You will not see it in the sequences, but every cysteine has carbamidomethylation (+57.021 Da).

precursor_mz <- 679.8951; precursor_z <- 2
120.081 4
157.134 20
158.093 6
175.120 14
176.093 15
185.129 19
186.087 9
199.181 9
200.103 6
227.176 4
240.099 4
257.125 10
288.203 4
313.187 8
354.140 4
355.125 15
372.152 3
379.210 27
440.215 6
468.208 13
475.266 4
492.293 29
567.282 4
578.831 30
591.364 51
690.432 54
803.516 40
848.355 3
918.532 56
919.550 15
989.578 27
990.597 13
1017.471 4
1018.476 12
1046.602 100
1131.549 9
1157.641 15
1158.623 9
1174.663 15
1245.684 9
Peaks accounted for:
120.081	imm. F
157.134	a2
158.093	y1-NH3
175.120	y1
185.129	b2
186.087	internal QG
200.103	internal AQ
257.125	internal AQG
313.187	b3
372.152	internal QGAD
379.210	y3
475.266	y4-NH3
492.293	y4
578.831	y11-H2O 2+
591.364	y5
690.432	y6
803.516	y7
918.532	y8
989.578	y9
1046.602	y10
1157.641	y11-NH3
1174.663	y11
1245.684	y12
ID: LAQGADLVVIGFR
Match confidence: confident
Elemental formula: C62H103N17O17; Backbone bonds with an ion: 11 of 12; Protein: Bifunctional protein GlmU (glmU, Q577Y2); Location: 124-136; Observed mass: 1357.776 Da; Order taken from the database: G11-F12

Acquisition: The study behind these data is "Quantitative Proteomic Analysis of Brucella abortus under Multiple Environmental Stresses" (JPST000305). Species: Brucella abortus. Sample details: strain: 104-M; material: cells. The digestion used trypsin. What were the spectra measured on? Q Exactive.